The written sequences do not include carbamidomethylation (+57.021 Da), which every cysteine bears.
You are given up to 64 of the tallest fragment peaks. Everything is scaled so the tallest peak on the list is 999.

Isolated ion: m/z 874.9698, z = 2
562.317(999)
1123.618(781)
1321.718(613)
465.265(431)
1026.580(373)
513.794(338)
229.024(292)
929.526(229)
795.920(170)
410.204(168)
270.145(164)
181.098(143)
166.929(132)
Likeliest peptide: SAPTAPTPPPPPPPATPR
ID confidence: tentative
Peak annotations:
562.317(999) [y11++]
1123.618(781) [y11+]
1321.718(613) [y13+]
465.265(431) [y9++]
1026.580(373) [y10+]
513.794(338) [y10++]
229.024(292) [?]
929.526(229) [y9+]
795.920(170) [?]
410.204(168) [b5-H2O+]
270.145(164) [internal APT]
181.098(143) [?]
166.929(132) [?]

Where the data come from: Sample species: Homo sapiens. Recorded for this sample: material: frontal cortex; clinical group: Alzheimer's disease. Peptides were generated by digestion with trypsin. Fragmentation by HCD; spectra measured on Orbitrap Eclipse.